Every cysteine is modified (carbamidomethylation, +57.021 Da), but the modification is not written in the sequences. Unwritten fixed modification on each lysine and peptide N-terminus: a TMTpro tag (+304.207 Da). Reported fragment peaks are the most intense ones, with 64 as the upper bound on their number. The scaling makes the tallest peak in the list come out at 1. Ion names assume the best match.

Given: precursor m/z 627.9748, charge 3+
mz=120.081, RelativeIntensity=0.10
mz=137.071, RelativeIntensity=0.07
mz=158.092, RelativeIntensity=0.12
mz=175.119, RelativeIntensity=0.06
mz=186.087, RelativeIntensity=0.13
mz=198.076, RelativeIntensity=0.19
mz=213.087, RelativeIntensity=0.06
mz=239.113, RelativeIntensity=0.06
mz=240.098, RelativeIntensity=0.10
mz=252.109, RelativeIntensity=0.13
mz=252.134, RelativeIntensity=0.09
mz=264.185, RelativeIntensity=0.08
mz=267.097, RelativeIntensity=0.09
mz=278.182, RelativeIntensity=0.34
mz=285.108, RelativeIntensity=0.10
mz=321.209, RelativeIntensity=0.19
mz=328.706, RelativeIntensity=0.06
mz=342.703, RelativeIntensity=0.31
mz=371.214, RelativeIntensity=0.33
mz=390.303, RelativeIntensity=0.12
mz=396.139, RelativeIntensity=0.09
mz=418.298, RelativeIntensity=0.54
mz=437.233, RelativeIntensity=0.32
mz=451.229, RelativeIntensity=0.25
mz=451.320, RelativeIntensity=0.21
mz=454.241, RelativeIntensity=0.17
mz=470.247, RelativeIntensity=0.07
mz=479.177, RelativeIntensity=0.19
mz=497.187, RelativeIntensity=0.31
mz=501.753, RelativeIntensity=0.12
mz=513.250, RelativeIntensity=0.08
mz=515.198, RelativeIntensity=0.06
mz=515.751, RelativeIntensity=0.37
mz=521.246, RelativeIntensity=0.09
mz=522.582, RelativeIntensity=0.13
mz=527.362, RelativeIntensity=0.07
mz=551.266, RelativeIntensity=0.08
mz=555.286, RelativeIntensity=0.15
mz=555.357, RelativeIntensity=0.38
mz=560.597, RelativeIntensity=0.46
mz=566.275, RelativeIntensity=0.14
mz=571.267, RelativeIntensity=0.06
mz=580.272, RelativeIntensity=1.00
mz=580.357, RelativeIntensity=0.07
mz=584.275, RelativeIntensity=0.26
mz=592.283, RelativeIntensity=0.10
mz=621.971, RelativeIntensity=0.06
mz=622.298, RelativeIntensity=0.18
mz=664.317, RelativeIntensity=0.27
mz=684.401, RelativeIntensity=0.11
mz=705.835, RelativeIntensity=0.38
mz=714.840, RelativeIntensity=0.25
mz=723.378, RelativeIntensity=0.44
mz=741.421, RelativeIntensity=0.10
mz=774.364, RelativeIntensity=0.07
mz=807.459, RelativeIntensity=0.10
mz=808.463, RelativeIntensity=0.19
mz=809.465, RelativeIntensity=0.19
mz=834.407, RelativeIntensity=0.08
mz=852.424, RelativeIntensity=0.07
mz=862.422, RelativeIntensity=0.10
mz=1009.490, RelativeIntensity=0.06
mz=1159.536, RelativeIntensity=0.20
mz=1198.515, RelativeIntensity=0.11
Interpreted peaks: y4 (454.241) | y5 +T (555.286) | y7 +PA (723.378) | y8 +E (852.424) | y11 +GCE (1198.515) | b1 +I (418.298) | b2 +H (555.357) | b2^2+ (278.182) | b3 +E (684.401) | b3^2+ (342.703) | b4 +G (741.421) | b4^2+ (371.214) | b5^2+ +C (451.229) | b6^2+ +E (515.751) | b7 +E (1159.536) | b7^2+ (580.272) | b9^2+ +PA (664.317) | b10^2+ +T (714.840) | y8-H2O (834.407) | b7-H2O^2+ (571.267) | b10-H2O^2+ (705.835) | b11-H2O^2+ (774.364) | a1 (390.303) | a2 (527.362) | p-H2O^3+ (621.971) | p-NH3^3+ (622.298) | int. NA-CO (158.092) | int. NA (186.087) | int. TH (239.113) | int. HN (252.109) | int. PATHN (521.246) | int. PATHNA (592.283)
Candidate: IHEGCEEPATHNAL
Est. probability: 99%
Not ruled out: n/a
Precursor mass error: +0.8 ppm
Bond coverage: 9 of 13
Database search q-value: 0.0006
Precursor neutral mass: 1880.903 Da

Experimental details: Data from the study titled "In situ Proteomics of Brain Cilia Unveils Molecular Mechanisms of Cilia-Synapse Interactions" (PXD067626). This sample is of Mus musculus origin. Experimental condition: extract: streptavidin-enriched biotinylated proteins; fraction: fraction 1. Enzyme used for proteolysis: trypsin. Note that fragmentation was by HCD.